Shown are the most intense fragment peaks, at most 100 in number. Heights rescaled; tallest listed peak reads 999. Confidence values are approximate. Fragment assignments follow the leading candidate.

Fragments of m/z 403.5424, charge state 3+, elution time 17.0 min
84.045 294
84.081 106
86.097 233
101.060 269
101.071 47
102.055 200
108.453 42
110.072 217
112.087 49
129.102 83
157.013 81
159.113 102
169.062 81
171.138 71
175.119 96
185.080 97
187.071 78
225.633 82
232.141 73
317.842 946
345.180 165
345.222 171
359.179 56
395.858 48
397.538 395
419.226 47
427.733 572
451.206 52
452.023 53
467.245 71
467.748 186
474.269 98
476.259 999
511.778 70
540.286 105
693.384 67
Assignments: {"y(1)": 175.119, "y(2)": 232.141, "y(3)": 345.222, "y(4)": 474.269, "y(7)++": 427.733, "y(8)++": 476.259, "y(8)+++": 317.842, "y(9)++": 511.778, "y(10)++": 540.286, "b(2)": 187.071, "y(7)-NH3++": 419.226, "y(8)-NH3++": 467.748, "b(2)-H2O": 169.062, "b(7)-H2O++": 359.179, "a(1)": 102.055, "parent-H2O+++": 397.538, "E-H2O immonium": 84.045, "L/I immonium": 86.097, "H immonium": 110.072, "R-NH3 immonium": 112.087}
Sequence: EGAPSRHELGR (99%)
Calculated monoisotopic mass: 1207.6058 Da | Precursor error: -0.3 ppm | Backbone bonds with an ion: 8 of 10 | Protein: valine--tRNA ligase (TGGT1_253290, S7W1N6) | Protein positions: 185-195 | Precursor neutral mass: 1207.605 Da

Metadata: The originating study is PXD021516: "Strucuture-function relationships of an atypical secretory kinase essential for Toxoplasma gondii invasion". The sample originates from Toxoplasma gondii GT1. The protein sample was treated with trypsin for digestion. Instrument | Q Exactive Plus.